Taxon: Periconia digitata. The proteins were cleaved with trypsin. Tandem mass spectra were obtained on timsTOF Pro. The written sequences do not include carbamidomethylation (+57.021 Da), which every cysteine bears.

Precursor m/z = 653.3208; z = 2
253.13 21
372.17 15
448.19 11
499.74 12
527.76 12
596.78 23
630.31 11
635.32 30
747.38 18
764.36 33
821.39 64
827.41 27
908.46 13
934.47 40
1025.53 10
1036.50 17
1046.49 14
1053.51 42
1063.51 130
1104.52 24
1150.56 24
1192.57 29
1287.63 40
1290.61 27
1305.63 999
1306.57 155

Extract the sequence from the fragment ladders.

Neutral mass 1304.627 Da (precursor m/z 653.3208, 2+).

y series | from C-terminus | start H2O + H+ (19.018):
y2 253.13: +234.11 = perhaps A + Y, or F + S, or H + P (order unknown)
y 635.32: +382.19 = residues not identified by this step
y 764.36: +129.04 = E
y 821.39: +57.03 = G
y 934.47: +113.08 = L/I
y 1063.51: +129.04 = E
y 1192.57: +129.06 = E
Going from the last y ion to the whole peptide (MH+): 113.06 = L/I

The b ions, taken from the N-terminus, build up from a proton (1.007):
b 372.17: +371.16 = residues not identified by this step
b 827.41: +455.24 = residues not identified by this step
b 1053.51: +226.10 = perhaps E + P (order unknown)
b 1150.56: +97.05 = P
MH+ less water exceeds the last b ion by 137.06, corresponding to H

Across the two ladders, b 827.41 to the complement of y 635.32: 156.09 = R

What the steps support is LEELGER<226.10>PH; they leave the rest open. Any L could be I.

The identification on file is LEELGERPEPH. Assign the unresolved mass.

226.10: PE, 226.095 by calculation
Whole peptide: calculated 1304.636 Da, measured 1304.627.

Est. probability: 99%
Ion assignments:
y2 253.13
y5 635.32
y6 764.36
y7 821.39
y8 934.47
y9 1063.51
y10 1192.57
y10²⁺ 596.78
b3 372.17
b7 827.41
b9 1053.51
b10 1150.56
y9-NH3 1046.49
b9-NH3 1036.50
parent 1305.63